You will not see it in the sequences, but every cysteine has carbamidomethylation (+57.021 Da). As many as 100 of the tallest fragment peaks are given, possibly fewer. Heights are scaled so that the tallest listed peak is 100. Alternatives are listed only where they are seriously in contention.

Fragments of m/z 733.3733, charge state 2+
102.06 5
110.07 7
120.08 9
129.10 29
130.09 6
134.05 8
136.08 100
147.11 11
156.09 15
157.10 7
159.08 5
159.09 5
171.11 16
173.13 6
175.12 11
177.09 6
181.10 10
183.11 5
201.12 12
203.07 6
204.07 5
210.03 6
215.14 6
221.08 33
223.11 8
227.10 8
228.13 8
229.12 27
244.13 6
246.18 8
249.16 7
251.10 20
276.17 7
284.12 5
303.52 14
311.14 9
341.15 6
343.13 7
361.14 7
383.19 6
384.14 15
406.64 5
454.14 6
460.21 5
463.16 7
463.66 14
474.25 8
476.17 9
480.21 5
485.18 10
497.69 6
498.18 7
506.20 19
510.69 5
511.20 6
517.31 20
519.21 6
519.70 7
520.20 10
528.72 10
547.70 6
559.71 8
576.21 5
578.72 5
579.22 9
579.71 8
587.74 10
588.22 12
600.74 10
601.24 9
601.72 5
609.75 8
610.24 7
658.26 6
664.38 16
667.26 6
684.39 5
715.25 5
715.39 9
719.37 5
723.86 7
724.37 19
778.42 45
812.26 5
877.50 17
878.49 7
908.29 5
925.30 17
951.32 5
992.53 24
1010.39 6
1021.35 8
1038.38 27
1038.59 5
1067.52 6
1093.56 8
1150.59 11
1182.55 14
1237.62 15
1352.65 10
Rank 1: IDSGTDVNFGALTR - firm
Calculated mass: 1464.7209 Da
Intensity explained: 24%
Order not fixed by the main ion series: G10-L12
Fragment assignments:
175.12	y1+
276.17	y2+
517.31	y5+
664.38	y6+
778.42	y7+
877.50	y8+
992.53	y9+
1093.56	y10+
1150.59	y11+
1237.62	y12+
1352.65	y13+
229.12	b2+
201.12	a2+
724.37	precursor-H2O++
361.14	internal DSGT
120.08	F immonium

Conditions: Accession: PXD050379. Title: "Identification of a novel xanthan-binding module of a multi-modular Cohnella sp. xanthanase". The sample was prepared from Cohnella sp. Sample conditions: strain: 56 VKM B-36720; genome: JAZDQE000000000; material: culture supernatant (secretome); extract: in-gel tryptic digest. The digesting enzyme was trypsin. For these measurements the instrument was Q Exactive HF and fragmentation was done by HCD.